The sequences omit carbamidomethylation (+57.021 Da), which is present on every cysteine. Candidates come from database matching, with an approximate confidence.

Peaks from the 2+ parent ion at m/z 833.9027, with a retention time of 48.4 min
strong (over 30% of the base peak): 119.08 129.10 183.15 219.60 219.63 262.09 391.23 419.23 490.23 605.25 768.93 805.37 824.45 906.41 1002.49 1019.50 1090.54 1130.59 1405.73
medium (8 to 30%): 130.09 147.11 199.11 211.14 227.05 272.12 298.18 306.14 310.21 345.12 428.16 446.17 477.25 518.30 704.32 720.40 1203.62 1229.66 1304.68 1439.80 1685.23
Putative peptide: TCTTLALTTVDNNDK (99%)
Modified residues: only the fixed ones; Elemental formula: C67H115N19O28S; Theoretical neutral mass: 1665.7880 Da; Bonds covered: 11 of 14; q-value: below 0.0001; Protein: Large ribosomal subunit protein eL8 (RpL7A, P46223); Residues: 203-217; Measured neutral mass: 1665.791 Da
Peak identities:
ion	m/z
y10	1090.54
y8	906.41
b2	262.09
y9	1019.50
y5	605.25
y7	805.37
y4	490.23
y1-H2O	129.10
y13	1405.73
b4-H2O	446.17
y1-NH3	130.09
y1	147.11
y6	704.32
y11	1203.62
y12	1304.68
b3-H2O	345.12
Likely co-fragmented peptide: EPPIVKPEEAVACVK (2+), giving y4 477.25, y9 1002.49, y10 1130.59, y11 1229.66, y13 1439.80

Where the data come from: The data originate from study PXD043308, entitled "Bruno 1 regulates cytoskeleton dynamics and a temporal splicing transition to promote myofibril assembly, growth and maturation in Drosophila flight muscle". The sample derives from Drosophila melanogaster. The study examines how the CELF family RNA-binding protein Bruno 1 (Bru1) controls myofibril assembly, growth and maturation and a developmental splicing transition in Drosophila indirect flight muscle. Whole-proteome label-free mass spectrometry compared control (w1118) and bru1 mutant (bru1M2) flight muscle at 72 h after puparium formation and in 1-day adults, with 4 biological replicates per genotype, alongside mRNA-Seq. Experimental condition: material: flight muscle. Digestion of the proteins employed trypsin. The peptide ions were fragmented by HCD; the mass spectrometer was Q Exactive HF.